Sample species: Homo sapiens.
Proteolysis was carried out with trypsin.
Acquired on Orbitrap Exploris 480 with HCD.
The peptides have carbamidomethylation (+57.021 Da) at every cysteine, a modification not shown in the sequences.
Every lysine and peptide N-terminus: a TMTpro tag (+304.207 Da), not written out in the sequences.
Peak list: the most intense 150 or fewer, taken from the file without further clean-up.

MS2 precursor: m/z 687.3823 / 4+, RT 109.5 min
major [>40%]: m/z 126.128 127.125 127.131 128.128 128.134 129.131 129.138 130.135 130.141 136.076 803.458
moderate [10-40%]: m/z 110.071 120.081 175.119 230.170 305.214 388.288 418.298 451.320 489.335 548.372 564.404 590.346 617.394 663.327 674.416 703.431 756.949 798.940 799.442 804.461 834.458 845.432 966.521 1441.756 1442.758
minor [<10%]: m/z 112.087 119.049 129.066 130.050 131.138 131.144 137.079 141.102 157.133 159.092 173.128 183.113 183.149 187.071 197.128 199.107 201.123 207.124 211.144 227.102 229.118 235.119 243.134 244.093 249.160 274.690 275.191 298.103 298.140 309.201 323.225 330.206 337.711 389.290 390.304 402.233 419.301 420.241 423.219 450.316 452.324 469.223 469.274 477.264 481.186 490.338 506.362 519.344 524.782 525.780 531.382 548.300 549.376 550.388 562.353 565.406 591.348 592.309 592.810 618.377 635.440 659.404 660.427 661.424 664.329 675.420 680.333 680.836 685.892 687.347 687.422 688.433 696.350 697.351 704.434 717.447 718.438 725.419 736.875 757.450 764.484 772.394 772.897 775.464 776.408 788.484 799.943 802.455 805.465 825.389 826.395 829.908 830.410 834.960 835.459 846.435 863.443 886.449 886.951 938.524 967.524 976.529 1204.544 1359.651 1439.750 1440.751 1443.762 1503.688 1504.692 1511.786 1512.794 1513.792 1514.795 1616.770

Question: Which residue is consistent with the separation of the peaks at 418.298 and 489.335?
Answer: The residue mass of alanine (A) is 71.037, which matches the gap of 71.037.

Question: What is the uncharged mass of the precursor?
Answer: Neutral mass = 4 × (m/z − 1.00728) = 2745.500 Da.

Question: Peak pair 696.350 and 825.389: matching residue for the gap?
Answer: The spacing comes out at 129.039. That corresponds to glutamate (E), residue mass 129.043.

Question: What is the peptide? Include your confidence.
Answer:
* LAQGEYIAPEKIENIYMR - 99%

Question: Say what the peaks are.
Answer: [(175.119, "y1"), (469.223, "y3"), (696.350, "y5"), (825.389, "y6"), (798.940, "y10^2"), (834.458, "y11^2"), (418.298, "b1"), (489.335, "b2"), (617.394, "b3"), (674.416, "b4"), (803.458, "b5"), (966.521, "b6"), (390.304, "a1"), (775.464, "a5"), (938.524, "a6"), (298.140, "internal APE"), (659.404, "internal PEK"), (112.087, "imm. R-NH3"), (136.076, "imm. Y"), (305.214, "intact tag"), (126.128, "reporter ion"), (127.125, "reporter ion"), (127.131, "reporter ion"), (128.128, "reporter ion"), (128.134, "reporter ion"), (129.131, "reporter ion"), (129.138, "reporter ion"), (130.135, "reporter ion"), (130.141, "reporter ion"), (131.138, "reporter ion"), (131.144, "reporter ion"), (137.079, "imm. Y isotope"), (419.301, "b1 isotope"), (490.338, "b2 isotope"), (675.420, "b4 isotope"), (697.351, "y5 isotope"), (799.442, "y10^2 isotope"), (799.943, "y10^2 2nd isotope"), (804.461, "b5 isotope"), (805.465, "b5 2nd isotope"), (826.395, "y6 isotope"), (834.960, "y11^2 isotope"), (835.459, "y11^2 2nd isotope"), (967.524, "b6 isotope")]
Looks chimeric with: AVDIPHMDIEALK (3+), giving y1 451.320, y2 564.404, b3 590.346, y3 635.440, b4 703.431, y4 764.484